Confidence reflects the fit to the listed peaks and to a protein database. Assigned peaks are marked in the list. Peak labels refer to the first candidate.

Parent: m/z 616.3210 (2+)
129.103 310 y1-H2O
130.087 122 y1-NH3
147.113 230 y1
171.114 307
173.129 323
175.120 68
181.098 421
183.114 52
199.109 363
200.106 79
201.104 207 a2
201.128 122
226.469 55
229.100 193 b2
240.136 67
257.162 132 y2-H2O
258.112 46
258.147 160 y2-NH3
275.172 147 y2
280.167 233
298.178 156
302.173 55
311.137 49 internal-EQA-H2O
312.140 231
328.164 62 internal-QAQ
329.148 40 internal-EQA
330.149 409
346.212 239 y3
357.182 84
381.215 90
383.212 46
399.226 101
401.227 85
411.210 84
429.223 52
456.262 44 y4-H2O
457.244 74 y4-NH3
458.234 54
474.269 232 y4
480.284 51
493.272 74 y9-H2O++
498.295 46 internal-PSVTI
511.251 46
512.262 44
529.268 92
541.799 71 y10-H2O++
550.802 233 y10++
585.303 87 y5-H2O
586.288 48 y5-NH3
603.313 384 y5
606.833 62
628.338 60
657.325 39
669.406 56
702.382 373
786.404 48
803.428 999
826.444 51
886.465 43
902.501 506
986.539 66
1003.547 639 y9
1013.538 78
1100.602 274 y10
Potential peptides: {"MPSVTIEQAQK": "firm, 98%"}
Modified residues: none
Molecular formula: C52H90N14O18S
Calculated mass: 1230.6278 Da
Bond coverage: 7 of 10
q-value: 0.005
Order taken from the database: S3-I6

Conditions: For digestion, trypsin was used. MS/MS fragmentation: HCD.